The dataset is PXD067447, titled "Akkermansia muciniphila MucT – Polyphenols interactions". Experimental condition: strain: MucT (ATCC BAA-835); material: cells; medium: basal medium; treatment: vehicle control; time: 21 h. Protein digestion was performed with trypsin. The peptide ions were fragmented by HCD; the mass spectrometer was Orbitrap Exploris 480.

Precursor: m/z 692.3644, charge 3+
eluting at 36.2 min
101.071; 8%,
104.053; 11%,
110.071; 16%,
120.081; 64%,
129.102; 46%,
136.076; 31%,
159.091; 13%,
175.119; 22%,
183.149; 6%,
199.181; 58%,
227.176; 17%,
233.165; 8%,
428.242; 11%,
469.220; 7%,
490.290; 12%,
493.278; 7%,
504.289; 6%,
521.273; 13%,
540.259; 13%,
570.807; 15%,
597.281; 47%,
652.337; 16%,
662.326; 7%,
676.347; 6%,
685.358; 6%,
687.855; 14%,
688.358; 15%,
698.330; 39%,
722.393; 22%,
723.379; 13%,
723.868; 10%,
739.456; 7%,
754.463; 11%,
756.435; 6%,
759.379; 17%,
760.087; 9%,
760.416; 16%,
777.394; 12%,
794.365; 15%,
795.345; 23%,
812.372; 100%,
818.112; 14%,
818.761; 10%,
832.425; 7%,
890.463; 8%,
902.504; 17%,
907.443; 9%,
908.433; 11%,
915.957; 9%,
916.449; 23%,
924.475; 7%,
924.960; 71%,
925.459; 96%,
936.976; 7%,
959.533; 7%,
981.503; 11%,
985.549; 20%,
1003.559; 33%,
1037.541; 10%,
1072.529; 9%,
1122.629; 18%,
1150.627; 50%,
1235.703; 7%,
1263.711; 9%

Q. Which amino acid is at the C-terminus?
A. Arginine, R.

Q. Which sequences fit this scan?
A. {"LIADRLGYTFINTGAMYR": "confident"}

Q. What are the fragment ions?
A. {"y1": 175.12, "y3": 469.22, "y4": 540.26, "y5": 597.28, "y6": 698.33, "y7": 812.37, "y8": 925.46, "y9": 1072.53, "y16(2+)": 924.96, "y17(2+)": 981.50, "b2": 227.18, "b8": 902.50, "b9": 1003.56, "b10": 1150.63, "b11": 1263.71, "y7-18": 794.37, "y7-17": 795.35, "y8-18": 907.44, "y8-17": 908.43, "y16-18(2+)": 915.96, "y16-17(2+)": 916.45, "b9-18": 985.55, "b9-18(2+)": 493.28, "a2": 199.18, "a10": 1122.63, "immonium M": 104.05, "immonium F": 120.08, "immonium Y": 136.08}